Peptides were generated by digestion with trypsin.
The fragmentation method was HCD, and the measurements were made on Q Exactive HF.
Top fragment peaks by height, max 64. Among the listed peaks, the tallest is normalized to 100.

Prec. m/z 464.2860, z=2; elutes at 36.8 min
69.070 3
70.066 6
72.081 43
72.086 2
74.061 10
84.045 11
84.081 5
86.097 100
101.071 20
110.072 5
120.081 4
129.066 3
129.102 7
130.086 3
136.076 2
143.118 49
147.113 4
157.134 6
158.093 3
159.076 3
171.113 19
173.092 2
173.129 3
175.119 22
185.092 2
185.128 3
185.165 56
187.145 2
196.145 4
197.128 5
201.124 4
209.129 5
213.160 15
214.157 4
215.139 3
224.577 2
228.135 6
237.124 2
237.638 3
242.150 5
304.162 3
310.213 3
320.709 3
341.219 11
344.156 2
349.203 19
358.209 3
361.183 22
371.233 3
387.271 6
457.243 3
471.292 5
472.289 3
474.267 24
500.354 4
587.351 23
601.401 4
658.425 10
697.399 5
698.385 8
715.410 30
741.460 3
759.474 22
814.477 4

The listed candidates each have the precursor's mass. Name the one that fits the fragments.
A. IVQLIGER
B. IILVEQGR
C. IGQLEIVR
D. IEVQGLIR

Answer: A, IVQLIGER.

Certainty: 0.99
Peak annotations:
175.12,y1
304.16,y2
361.18,y3
474.27,y4
237.64,y4^2+
587.35,y5
715.41,y6
358.21,y6^2+
814.48,y7
213.16,b2
341.22,b3
158.09,y1-NH3
344.16,y3-NH3
457.24,y4-NH3
697.40,y6-H2O
698.39,y6-NH3
349.20,y6-H2O^2+
185.17,a2
143.12,internal IG-CO
171.11,internal IG
214.16,internal QL-CO
228.14,internal VQ
242.15,internal QL
72.08,imm. V
84.05,imm. E-H2O
86.10,imm. L/I
101.07,imm. Q